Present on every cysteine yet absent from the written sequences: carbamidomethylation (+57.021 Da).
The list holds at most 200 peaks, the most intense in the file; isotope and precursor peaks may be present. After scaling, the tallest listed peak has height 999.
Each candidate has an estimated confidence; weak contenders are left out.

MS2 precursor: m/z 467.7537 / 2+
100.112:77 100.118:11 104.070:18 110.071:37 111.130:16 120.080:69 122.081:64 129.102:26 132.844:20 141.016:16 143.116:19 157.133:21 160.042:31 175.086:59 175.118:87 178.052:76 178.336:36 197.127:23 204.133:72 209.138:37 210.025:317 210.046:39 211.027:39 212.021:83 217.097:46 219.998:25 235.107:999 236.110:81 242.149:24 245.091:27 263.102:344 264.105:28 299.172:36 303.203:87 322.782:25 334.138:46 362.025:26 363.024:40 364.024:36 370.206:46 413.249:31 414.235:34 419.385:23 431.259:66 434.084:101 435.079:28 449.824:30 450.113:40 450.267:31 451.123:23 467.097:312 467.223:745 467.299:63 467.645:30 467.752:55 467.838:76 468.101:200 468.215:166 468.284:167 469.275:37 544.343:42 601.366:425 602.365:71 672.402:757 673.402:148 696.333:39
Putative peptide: DFAGIQVGK 99%
PTMs: none | Backbone bonds with an ion: 6 of 8 | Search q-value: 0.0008 | Species: Homo sapiens | Order taken from the database: D1-F2, G8-K9
Peak identities:
y2+ 204.133
y3+ 303.203
y4+ 431.259
y5+ 544.343
y6+ 601.366
y7+ 672.402
b2+ 263.102
b3+ 334.138
y1-H2O+ 129.102
y4-H2O+ 413.249
y4-NH3+ 414.235
b2-H2O+ 245.091
a2+ 235.107
parent++ 467.752
internal IQ 242.149
internal GIQ 299.172
internal AGIQ 370.206
immonium F 120.080
a2+ iso1 236.110
b2+ iso1 264.105
y6+ iso1 602.365
y7+ iso1 673.402

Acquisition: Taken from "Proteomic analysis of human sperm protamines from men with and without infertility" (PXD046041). Organism of origin: Homo sapiens. Sample conditions: material: sperm; extract: acid-extracted protamines, gel bands of protamine 1 and 2. Protease used: trypsin. Acquired on Orbitrap Fusion Lumos.